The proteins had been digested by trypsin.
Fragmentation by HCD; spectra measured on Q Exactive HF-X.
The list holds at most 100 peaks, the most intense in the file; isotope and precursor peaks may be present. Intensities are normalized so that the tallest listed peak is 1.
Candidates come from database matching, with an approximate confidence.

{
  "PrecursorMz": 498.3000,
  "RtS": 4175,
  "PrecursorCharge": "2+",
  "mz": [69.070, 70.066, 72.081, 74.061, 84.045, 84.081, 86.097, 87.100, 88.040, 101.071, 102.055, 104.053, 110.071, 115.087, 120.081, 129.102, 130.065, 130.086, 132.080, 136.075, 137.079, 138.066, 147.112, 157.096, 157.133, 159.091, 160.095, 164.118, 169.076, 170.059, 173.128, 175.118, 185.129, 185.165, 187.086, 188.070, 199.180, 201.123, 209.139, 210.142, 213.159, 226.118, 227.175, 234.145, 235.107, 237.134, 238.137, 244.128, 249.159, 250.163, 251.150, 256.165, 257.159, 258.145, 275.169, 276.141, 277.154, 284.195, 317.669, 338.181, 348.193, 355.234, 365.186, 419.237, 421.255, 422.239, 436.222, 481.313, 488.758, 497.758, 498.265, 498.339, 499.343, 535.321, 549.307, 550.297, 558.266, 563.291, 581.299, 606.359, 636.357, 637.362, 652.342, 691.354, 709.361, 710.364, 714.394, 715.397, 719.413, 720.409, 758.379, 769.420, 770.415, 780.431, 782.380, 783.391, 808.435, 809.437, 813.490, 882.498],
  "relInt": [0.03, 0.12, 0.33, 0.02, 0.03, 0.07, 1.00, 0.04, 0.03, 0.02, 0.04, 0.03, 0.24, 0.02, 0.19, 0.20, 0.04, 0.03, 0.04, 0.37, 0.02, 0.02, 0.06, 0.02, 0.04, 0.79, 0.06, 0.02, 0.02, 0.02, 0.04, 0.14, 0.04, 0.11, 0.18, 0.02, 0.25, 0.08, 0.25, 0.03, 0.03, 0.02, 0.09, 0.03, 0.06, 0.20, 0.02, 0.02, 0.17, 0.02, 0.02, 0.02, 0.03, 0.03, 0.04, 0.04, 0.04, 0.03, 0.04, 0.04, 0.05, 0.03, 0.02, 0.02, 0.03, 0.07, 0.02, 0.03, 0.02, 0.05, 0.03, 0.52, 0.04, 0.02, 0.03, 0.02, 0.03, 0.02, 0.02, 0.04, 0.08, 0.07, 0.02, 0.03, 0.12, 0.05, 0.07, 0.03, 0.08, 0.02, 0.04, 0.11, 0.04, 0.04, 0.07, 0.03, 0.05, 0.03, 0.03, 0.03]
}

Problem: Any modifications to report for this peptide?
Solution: Modifications to report: none.

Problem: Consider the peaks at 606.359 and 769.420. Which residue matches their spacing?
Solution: It works out to 163.061, which fits tyrosine (Y) (residue mass 163.063).

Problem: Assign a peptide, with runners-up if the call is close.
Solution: ILYALFQK
Chance of being right: 99%

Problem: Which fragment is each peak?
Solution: 84.045 Imm-Q-NH3, 84.081 Imm-K-NH3, 86.097 Imm-L/I, 87.100 Imm-L/I+i, 101.071 Imm-Q, 120.081 Imm-F, 129.102 y1-H2O, 130.086 y1-NH3, 136.075 Imm-Y, 137.079 Imm-Y+i, 147.112 y1, 199.180 a2, 227.175 b2, 257.159 y2-H2O, 258.145 y2-NH3, 275.169 y2, 348.193 internal LYA, 422.239 y3, 535.321 y4, 606.359 y5, 769.420 y6, 882.498 y7